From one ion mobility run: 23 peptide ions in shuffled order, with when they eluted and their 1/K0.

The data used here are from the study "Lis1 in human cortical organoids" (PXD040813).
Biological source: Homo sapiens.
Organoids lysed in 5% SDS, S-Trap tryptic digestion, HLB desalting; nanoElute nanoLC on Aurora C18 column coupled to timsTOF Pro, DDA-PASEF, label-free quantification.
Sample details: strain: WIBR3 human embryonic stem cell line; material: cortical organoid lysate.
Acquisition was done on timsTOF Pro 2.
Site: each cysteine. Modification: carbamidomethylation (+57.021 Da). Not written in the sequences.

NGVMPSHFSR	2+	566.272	16.4	0.869
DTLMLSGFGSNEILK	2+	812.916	70.9	1.011
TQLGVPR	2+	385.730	16.8	0.725
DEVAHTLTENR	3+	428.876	15.5	0.699
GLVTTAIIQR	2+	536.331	42.8	0.860
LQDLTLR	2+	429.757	29.9	0.778
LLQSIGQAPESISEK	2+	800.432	43.9	1.007
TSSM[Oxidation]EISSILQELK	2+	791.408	67.2	1.010
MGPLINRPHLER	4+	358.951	29.4	0.700
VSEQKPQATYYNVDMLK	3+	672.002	41.8	0.854
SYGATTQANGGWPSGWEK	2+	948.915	47.9	1.079
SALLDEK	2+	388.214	13.9	0.726
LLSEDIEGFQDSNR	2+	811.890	49.4	1.001
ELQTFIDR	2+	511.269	37.5	0.813
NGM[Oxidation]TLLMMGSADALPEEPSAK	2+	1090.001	64.0	1.151
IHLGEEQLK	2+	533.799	22.3	0.843
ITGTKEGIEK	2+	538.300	4.3	0.851
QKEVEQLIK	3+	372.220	18.1	0.695
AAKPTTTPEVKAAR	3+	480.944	7.4	0.796
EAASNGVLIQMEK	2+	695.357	39.0	0.937
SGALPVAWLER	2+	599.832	60.9	0.861
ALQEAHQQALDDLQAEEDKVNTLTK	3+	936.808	54.0	1.068
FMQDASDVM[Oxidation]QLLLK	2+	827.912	66.5	1.060